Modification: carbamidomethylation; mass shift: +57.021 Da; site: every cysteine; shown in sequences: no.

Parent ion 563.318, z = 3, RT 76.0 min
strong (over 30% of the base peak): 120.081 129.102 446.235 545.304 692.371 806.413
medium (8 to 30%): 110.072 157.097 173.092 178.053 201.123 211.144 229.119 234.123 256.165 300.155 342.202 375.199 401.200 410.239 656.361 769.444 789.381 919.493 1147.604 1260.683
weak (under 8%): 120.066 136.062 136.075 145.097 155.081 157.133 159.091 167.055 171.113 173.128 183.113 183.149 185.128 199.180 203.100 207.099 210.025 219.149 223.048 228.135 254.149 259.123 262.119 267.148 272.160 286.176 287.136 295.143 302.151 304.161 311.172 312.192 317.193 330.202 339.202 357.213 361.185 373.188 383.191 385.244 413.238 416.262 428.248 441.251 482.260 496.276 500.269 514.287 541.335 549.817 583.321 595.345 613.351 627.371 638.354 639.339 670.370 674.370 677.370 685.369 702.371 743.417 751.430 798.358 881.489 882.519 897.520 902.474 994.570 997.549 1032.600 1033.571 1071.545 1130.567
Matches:
* GVVTAIDLLNFVAARE (0.99)
Bond coverage: 13 of 15 | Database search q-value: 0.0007 | Taxon: Mus musculus | Precursor neutral mass: 1686.932 Da | Order not shown by the fragments: G1-V2, R15-E16
What each peak is:
120.081  imm F
129.102  a2
145.097  internal-TA-CO
155.081  internal-TA-H2O
157.097  b2
157.133  internal-AI-CO
171.113  internal-VA
173.092  internal-TA
173.128  internal-VT-CO
183.113  internal-VT-H2O
185.128  internal-AI
201.123  internal-VT
228.135  internal-LN
229.119  internal-ID
234.123  internal-NF-CO
254.149  internal-VTA-H2O
256.165  b3
262.119  internal-NF
272.160  internal-VTA
286.176  internal-TAI
287.136  y2-NH3
300.155  internal-AID
304.161  y2
339.202  b4-H2O
342.202  internal-IDL
357.213  b4
361.185  internal-NFV
375.199  y3
385.244  internal-VTAI
401.200  internal-TAID
410.239  b5-H2O
413.238  internal-AIDL
428.248  b5
446.235  y4
541.335  b6
545.304  y5
638.354  b7-H2O
656.361  b7
692.371  y6
751.430  b8-H2O
769.444  b8
789.381  y7-NH3
806.413  y7
902.474  y8-NH3
919.493  y8
1147.604  y10
1260.683  y11

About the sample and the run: organism=Mus musculus. Sample details: extract: 80% acetonitrile supernatant, HLB solid phase extraction, reduced and alkylated peptides. Take into account that no protease digestion was applied to these peptides. Run on Q Exactive.